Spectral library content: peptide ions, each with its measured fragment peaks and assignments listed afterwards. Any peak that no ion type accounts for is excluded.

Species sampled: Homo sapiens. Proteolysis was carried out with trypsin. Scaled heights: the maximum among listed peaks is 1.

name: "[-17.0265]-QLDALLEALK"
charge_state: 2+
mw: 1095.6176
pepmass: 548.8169
ions:
  - [129.102, 0.120, "y1-H2O"]
  - [130.086, 0.120, "y1-NH3"]
  - [147.113, 0.280, "y1"]
  - [157.133, 0.054, "internal AL-CO"]
  - [159.076, 0.118, "internal DA-CO"]
  - [185.128, 0.040, "internal AL"]
  - [187.071, 0.085, "internal DA"]
  - [197.129, 0.449, "a2"]
  - [199.180, 0.039, "internal LL-CO"]
  - [201.087, 0.047, "internal EA"]
  - [215.139, 0.021, "internal LE-CO"]
  - [225.124, 0.334, "b2"]
  - [227.175, 0.070, "internal LL"]
  - [242.186, 0.031, "y2-H2O"]
  - [243.134, 0.111, "internal LE"]
  - [260.197, 0.216, "y2"]
  - [300.154, 0.045, "internal LDA"]
  - [312.157, 0.030, "a3"]
  - [314.171, 0.307, "internal LEA"]
  - [331.234, 0.307, "y3"]
  - [340.150, 0.805, "b3"]
  - [343.728, 0.019, "y6²⁺"]
  - [356.218, 0.064, "internal LLE"]
  - [383.193, 0.243, "a4"]
  - [411.187, 0.578, "b4"]
  - [427.257, 0.126, "internal ALLE"]
  - [442.265, 0.102, "y4-H2O"]
  - [460.277, 0.405, "y4"]
  - [496.276, 0.042, "a5"]
  - [524.273, 0.115, "b5"]
  - [573.360, 1.000, "y5"]
  - [686.444, 0.647, "y6"]
  - [757.483, 0.201, "y7"]
  - [872.511, 0.154, "y8"]
Probability: 99%

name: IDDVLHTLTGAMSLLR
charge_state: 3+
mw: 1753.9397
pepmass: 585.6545
ions:
  - [129.066, 0.090, "internal GA"]
  - [175.119, 0.208, "y1"]
  - [201.124, 0.290, "a2"]
  - [227.177, 0.112, "internal LL"]
  - [229.119, 0.266, "b2"]
  - [251.151, 0.111, "internal LH"]
  - [271.176, 0.091, "y2-NH3"]
  - [330.128, 0.177, "internal DDV"]
  - [488.322, 0.368, "y4"]
  - [591.329, 0.290, "y11-H2O²⁺"]
  - [619.357, 0.291, "y5"]
  - [690.396, 0.113, "y6"]
  - [747.418, 0.546, "y7"]
  - [763.929, 0.164, "y14²⁺"]
  - [812.430, 0.234, "y15-H2O²⁺"]
  - [848.465, 0.683, "y8"]
  - [961.545, 0.572, "y9"]
  - [1044.597, 0.093, "y10-H2O"]
  - [1062.596, 1.000, "y10"]
  - [1199.655, 0.782, "y11"]
  - [1641.872, 0.499, "y15"]
Probability: 99%

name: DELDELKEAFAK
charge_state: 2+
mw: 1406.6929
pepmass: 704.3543
ions:
  - [120.081, 1.000, "immonium F"]
  - [129.102, 0.325, "y1-H2O"]
  - [130.086, 0.208, "y1-NH3"]
  - [147.113, 0.229, "y1"]
  - [201.124, 0.162, "y2-NH3"]
  - [217.082, 0.229, "a2"]
  - [218.151, 0.124, "y2"]
  - [245.077, 0.392, "b2"]
  - [358.163, 0.098, "b3"]
  - [436.256, 0.075, "y4"]
  - [473.189, 0.065, "b4"]
  - [525.776, 0.086, "y9²⁺"]
  - [547.285, 0.056, "y5-H2O"]
  - [565.297, 0.107, "y5"]
  - [602.233, 0.044, "b5"]
  - [693.387, 0.174, "y6"]
  - [695.343, 0.084, "prec-H2O²⁺"]
  - [806.480, 0.083, "y7"]
  - [935.524, 0.111, "y8"]
  - [1043.498, 0.060, "b9"]
  - [1050.546, 0.384, "y9"]
  - [1163.625, 0.189, "y10"]
Probability: 99%